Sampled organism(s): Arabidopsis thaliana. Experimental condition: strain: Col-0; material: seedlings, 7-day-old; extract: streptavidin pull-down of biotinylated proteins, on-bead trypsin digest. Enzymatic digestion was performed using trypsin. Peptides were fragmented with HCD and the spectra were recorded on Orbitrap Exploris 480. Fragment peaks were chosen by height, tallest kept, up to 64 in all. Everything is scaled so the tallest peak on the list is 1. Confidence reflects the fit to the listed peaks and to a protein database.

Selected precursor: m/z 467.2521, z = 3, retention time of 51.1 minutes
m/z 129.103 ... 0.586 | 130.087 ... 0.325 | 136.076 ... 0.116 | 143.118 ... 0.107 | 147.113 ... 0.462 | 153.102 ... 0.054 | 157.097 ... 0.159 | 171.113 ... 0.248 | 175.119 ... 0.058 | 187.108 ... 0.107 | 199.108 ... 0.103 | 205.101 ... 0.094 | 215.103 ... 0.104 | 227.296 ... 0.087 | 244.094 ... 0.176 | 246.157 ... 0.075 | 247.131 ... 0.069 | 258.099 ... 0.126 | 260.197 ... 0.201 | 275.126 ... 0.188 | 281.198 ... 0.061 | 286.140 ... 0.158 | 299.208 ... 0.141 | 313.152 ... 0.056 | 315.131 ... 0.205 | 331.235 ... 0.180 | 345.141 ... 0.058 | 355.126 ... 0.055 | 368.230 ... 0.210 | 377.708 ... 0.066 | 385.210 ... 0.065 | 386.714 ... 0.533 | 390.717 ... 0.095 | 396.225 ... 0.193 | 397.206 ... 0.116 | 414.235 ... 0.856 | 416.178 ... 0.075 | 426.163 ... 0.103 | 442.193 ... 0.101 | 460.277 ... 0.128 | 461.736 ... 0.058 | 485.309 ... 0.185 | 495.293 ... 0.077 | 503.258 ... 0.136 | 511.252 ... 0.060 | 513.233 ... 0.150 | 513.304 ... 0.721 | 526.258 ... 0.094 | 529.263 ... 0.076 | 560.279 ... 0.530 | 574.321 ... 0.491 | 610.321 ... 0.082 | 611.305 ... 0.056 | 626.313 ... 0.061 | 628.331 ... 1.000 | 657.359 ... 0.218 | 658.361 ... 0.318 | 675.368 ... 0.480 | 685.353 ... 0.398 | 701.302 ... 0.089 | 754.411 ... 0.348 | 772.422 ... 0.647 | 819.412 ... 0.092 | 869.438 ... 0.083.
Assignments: y1 = 147.113; y2 = 260.197; y3 = 331.235; y4 = 460.277; y5 = 574.321; y6 = 675.368; y7 = 772.422; y7(2+) = 386.714; b3 = 299.208; b4 = 414.235; b5 = 513.304; b6 = 628.331; y1-18 = 129.103; y1-17 = 130.087; y6-18 = 657.359; y7-18 = 754.411; y7-18(2+) = 377.708; y8-18 = 869.438; b3-18 = 281.198; b4-18 = 396.225; b4-17 = 397.206; b4-17(2+) = 199.108; b5-18 = 495.293; b6-18 = 610.321; b6-17 = 611.305; b9-18(2+) = 461.736; b10-18(2+) = 526.258; a5 = 485.309; internal GL-28 = 143.118; internal GL = 171.113; internal DV-28 = 187.108; internal DV = 215.103; internal NE = 244.094; internal GLD = 286.140; internal PTN = 313.152; internal NEA = 315.131; internal TNE = 345.141; internal GLDV = 385.210; internal TNEA = 416.178; internal PTNE = 442.193; internal PTNEA = 513.233; internal PTNEAL = 626.313
Sequence: KGLDVDPTNEALK
Confidence: almost certain
Mods: none
Chemical formula: C60H102N16O22
Calculated mass: 1398.7355 Da
Precursor mass error: -0.7 ppm
Explained intensity: 76%
Bonds covered: 10 of 12
Precursor neutral mass: 1398.734 Da
Residues whose order the peaks leave open: K1-L3